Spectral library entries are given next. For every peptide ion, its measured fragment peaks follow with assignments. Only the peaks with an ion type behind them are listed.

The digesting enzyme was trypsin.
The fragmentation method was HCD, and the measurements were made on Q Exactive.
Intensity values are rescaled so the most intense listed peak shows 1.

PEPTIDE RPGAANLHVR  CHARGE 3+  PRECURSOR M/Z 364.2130
    110.072/1.00 imm H
    175.119/0.45 y1
    206.127/0.40 y3++
    237.135/0.12 b2-NH3
    274.188/0.56 y2
    358.538/0.27 precursor-NH3+++
    382.218/0.31 b4
    411.246/0.81 y3
    425.260/0.22 a5
    453.255/0.40 b5
    524.329/0.16 y4
    539.305/0.12 a6
    567.301/0.59 b6
    652.392/0.21 a7
    680.386/0.12 b7
P(correct): 99%

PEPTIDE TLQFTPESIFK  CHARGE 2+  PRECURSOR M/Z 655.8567
    120.081/0.20 imm F
    129.102/0.26 y1-H2O
    147.113/0.10 y1
    187.144/1.00 a2
    197.128/0.06 b2-H2O
    215.139/0.27 b2
    227.102/0.10 internal-PE
    248.140/0.08 internal-QF-CO
    276.134/0.07 internal-QF
    294.181/0.14 y2
    296.126/0.08 internal-PES-H2O
    314.135/0.08 internal-PES
    343.198/0.10 b3
    360.699/0.13 y6++
    494.298/0.12 y4
    539.780/0.20 y9-H2O++
    720.393/0.51 y6
    821.447/0.21 y7
    968.508/0.23 y8
    1079.541/0.14 y9-NH3
    1096.568/0.08 y9
P(correct): 99%

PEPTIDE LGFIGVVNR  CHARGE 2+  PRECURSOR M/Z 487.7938
    120.081/1.00 imm F
    129.103/0.08 internal-GV-CO
    143.118/0.04 a2
    157.097/0.03 internal-GV
    158.092/0.02 y1-NH3
    171.113/0.09 b2
    175.119/0.11 y1
    233.165/0.19 internal-FI-CO
    256.167/0.02 internal-GVV
    261.158/0.02 internal-FI
    270.182/0.02 internal-IGV
    272.135/0.07 y2-NH3
    289.162/0.03 y2
    290.185/0.02 a3
    318.181/0.22 b3
    371.204/0.03 y3-NH3
    388.229/0.10 y3
    527.292/0.04 y5-NH3
    544.321/0.95 y5
    657.404/0.35 y6
    804.474/0.08 y7
    861.492/0.21 y8
P(correct): 99%

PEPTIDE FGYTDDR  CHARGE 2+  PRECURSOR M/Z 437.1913
    120.081/1.00 imm F
    136.076/0.39 imm Y
    158.092/0.03 y1-NH3
    175.119/0.21 y1
    177.102/0.12 a2
    205.097/0.09 b2
    273.120/0.03 y2-NH3
    290.146/0.33 y2
    388.144/0.02 y3-NH3
    405.173/0.06 y3
    489.195/0.02 y4-NH3
    506.221/0.18 y4
    669.285/0.16 y5
    708.290/0.03 y6-H2O
    726.306/0.35 y6
P(correct): 99%